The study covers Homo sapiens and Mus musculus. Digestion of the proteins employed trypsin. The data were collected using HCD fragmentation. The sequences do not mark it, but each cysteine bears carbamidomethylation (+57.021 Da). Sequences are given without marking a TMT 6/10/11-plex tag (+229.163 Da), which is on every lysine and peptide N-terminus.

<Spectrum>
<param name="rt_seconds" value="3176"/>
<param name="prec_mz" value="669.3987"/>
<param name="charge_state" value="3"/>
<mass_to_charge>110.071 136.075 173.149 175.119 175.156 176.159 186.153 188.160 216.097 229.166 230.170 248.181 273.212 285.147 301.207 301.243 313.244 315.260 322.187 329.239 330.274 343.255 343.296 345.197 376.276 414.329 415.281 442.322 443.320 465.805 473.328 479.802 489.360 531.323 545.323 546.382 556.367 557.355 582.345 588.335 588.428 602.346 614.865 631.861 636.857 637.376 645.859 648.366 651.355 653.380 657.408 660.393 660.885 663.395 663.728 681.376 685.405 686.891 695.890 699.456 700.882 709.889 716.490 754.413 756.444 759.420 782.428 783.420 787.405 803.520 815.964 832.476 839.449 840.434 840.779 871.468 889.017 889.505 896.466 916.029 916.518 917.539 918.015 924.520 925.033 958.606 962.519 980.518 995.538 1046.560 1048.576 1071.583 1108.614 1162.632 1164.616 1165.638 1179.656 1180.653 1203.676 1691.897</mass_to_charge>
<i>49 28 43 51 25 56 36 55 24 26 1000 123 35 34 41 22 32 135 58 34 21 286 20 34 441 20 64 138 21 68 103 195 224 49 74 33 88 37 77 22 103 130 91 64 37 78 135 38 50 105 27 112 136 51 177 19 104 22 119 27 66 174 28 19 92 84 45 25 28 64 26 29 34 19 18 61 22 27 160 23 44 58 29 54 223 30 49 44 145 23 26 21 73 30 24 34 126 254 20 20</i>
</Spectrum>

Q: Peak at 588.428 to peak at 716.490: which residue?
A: Difference 128.062, in line with glutamine (Q) (residue mass 128.059).

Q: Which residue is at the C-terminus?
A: It is lysine (K).

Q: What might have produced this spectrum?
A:
  LKEEMNSQVIK - highly likely, 90%

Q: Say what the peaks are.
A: {"230.170": "intact tag", "315.260": "a1", "343.255": "b1", "376.276": "y1", "415.281": "b3++", "479.802": "b4++", "489.360": "y2", "545.323": "b5++", "588.428": "y3", "602.346": "b6++", "636.857": "b7-H2O++", "645.859": "b7++", "663.395": "prec-H2O+++", "663.728": "prec-NH3+++", "699.456": "y4-NH3", "700.882": "b8-H2O++", "709.889": "b8++", "716.490": "y4", "759.420": "b9++", "803.520": "y5", "815.964": "b10++", "832.476": "y10++", "958.606": "b4", "1203.676": "b6"}

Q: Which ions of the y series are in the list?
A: y1, y2, y3, y4, y5 and y10.

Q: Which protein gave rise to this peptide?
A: Coiled-coil domain-containing protein 186 (Ccdc186, Q8C9S4, Mus musculus), residues 400 to 410.

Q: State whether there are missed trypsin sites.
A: The chain stayed uncut after K2, which makes 1.

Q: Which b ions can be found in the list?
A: b1, b3, b4, b5, b6, b7, b8, b9 and b10.